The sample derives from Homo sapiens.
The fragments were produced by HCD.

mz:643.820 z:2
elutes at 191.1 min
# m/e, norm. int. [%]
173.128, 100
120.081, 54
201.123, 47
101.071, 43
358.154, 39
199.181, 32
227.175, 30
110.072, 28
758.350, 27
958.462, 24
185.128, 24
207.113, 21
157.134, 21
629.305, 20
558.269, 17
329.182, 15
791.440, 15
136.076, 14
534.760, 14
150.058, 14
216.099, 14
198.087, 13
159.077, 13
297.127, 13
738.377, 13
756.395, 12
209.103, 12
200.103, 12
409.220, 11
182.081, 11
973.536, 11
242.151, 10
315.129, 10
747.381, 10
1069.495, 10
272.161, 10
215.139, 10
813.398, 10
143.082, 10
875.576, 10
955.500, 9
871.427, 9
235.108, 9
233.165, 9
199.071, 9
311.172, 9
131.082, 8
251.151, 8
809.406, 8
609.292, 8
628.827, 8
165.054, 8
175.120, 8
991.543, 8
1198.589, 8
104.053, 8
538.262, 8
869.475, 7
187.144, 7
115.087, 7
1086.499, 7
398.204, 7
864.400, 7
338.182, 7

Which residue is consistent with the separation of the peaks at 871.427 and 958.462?
The step is 87.035; serine (S) has residue mass 87.032 and matches it.

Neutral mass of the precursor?
Neutral mass: 1285.625 Da; formula: (m/z − 1.00728) × 2.

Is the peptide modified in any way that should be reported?
No, none to report.

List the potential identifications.
SLQSLEASLHAM
Estimated confidence: strong

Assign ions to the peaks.
- immonium Q, 101.071
- immonium M, 104.053
- immonium H, 110.072
- y1, 150.058
- a2, 173.128
- b2, 201.123
- internal-ASL, 272.161
- b3-18, 311.172
- b3, 329.182
- internal-SLH, 338.182
- y3, 358.154
- b4-18, 398.204
- internal-ASLH, 409.220
- y10-18^2+, 534.760
- y5, 558.269
- y6, 629.305
- y7, 758.350
- y8, 871.427
- y9, 958.462
- y10-17, 1069.495

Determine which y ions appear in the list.
y1, y3, y5, y6, y7, y8 and y9.

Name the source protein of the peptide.
Structural maintenance of chromosomes protein 3 (SMC3, Q9UQE7), residues 759 to 770.

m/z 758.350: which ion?
The ion at m/z 758.350 is y7, corresponding to the last 7 residues (EASLHAM), charge 1+.